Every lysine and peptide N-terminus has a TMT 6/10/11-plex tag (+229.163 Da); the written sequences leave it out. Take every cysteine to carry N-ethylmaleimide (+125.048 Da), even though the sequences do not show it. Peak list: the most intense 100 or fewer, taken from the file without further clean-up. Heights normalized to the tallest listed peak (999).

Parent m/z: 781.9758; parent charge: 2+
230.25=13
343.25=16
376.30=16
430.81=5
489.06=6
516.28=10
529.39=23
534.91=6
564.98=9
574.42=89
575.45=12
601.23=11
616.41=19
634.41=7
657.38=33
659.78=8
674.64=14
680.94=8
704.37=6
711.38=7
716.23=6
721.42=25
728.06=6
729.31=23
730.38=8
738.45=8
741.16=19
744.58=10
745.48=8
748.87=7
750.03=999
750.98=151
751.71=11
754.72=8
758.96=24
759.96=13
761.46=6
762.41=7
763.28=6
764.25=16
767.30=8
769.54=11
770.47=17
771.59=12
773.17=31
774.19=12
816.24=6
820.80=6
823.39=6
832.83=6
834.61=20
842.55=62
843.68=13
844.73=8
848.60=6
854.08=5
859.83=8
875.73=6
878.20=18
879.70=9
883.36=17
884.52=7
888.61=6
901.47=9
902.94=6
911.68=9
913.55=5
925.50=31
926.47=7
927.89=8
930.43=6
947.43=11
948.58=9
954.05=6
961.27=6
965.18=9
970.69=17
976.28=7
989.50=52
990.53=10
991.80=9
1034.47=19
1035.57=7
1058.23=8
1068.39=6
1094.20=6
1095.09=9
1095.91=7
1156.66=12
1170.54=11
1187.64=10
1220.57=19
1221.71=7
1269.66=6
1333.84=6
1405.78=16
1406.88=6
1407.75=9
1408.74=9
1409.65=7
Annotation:
- y3 +PTK, 574.42
- y4 +M[Oxidation], 721.42
- y5 +L, 834.61
- b2 +LW, 529.39
- b4 +SL, 729.31
- b5 +L, 842.55
- b6 +M[Oxidation], 989.50
- parent-H2O^2+, 773.17
- y3 isotope, 575.45
- b4 isotope, 730.38
- b5 isotope, 843.68
- b6 isotope, 990.53
Sequences that fit: {"LWSLLM[Oxidation]PTK": "very high, 99%"}
PTMs: oxidation on M6
Calculated monoisotopic mass: 1561.9308 Da
Precursor mass error: +4.0 ppm
Intensity explained: 16%
Species: Mus musculus
Neutral mass: 1561.937 Da
Residues the ladder does not order: L1-W2, S3-L4, P7-K9

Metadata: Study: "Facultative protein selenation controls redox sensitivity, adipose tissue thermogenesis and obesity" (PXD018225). Derived from Mus musculus. The proteins were cleaved with trypsin. Instrument used: LTQ Orbitrap Velos. Fragmentation used: CID. Low-resolution MS/MS; allow 0.5 m/z on fragment masses.